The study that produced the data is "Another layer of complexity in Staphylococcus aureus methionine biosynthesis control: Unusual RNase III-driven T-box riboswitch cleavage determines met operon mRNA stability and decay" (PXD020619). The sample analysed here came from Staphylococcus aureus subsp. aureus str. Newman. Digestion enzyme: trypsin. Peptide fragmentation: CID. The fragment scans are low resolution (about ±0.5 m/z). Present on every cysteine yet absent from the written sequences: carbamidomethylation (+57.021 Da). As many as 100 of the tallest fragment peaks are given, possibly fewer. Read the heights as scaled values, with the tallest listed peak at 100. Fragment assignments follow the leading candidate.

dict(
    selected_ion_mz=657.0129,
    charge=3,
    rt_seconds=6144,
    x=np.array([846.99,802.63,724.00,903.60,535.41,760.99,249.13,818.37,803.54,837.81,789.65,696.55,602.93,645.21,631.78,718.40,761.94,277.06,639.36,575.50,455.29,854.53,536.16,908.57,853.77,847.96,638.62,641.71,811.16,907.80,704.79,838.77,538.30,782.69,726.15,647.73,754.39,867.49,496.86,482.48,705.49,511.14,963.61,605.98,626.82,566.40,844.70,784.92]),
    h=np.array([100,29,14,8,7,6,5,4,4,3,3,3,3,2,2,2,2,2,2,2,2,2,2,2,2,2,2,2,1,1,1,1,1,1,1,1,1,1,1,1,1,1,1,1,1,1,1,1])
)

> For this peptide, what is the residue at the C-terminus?
The residue is arginine (R).

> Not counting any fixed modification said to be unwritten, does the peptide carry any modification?
Yes. Reportable: a heavy SILAC label on K13 and a heavy SILAC label on R17.

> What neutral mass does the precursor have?
M = (m/z − 1.00728) × 3 = 1968.017 Da.

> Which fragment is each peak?
a(2) = 249.13, b(2) = 277.06, y(10)++ = 575.50, y(11)++ = 631.78, y(12)++ = 696.55, y(13)++ = 760.99, y(14)++ = 818.37, y(15)++ = 846.99, y(16)++ = 903.60

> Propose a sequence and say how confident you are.
YLGDEEISVSELK[+8.0142]EAIR[+10.0083]
Est. probability: 99%

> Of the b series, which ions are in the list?
b2.

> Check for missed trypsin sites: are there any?
None were missed.

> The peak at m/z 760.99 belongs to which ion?
The peak at m/z 760.99 comes from y(13)++, that is, the last 13 residues (EEISVSELKEAIR), charge 2+.

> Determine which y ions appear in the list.
y10, y11, y12, y13, y14, y15 and y16.